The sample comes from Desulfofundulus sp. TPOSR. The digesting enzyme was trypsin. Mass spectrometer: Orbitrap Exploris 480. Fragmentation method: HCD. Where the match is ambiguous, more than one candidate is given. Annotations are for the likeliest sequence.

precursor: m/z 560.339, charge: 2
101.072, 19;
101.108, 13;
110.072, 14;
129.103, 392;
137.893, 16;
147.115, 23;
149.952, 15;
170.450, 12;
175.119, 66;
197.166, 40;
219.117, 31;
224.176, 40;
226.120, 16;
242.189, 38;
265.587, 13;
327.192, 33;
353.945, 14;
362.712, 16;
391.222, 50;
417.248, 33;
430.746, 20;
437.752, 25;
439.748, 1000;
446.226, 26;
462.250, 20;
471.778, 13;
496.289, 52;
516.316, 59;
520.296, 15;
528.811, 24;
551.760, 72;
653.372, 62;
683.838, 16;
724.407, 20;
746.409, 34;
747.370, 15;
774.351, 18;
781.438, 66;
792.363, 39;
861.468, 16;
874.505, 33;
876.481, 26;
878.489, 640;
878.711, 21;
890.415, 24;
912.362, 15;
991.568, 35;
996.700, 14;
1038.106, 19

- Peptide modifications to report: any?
  No, nothing to report.

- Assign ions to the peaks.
  - y1 +R, 175.119
- y3 +IE, 417.248
- y4 +V, 516.316
- y5 +H, 653.372
- y5(2+), 327.192
- y6 +A, 724.407
- y6(2+), 362.712
- y7 +G, 781.438
- y7(2+), 391.222
- y8 +P, 878.489
- y8(2+), 439.748
- y9 +L, 991.568
- y9(2+), 496.289
- b2 +KL, 242.189
- y8-NH3, 861.468
- y8-H2O(2+), 430.746
- b2-H2O, 224.176
- a1, 101.108
- int(PGA), 226.120
- int(PGAHV), 462.250
- Imm-H, 110.072

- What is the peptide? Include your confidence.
  * KLPGAHVIER (prob. 99%)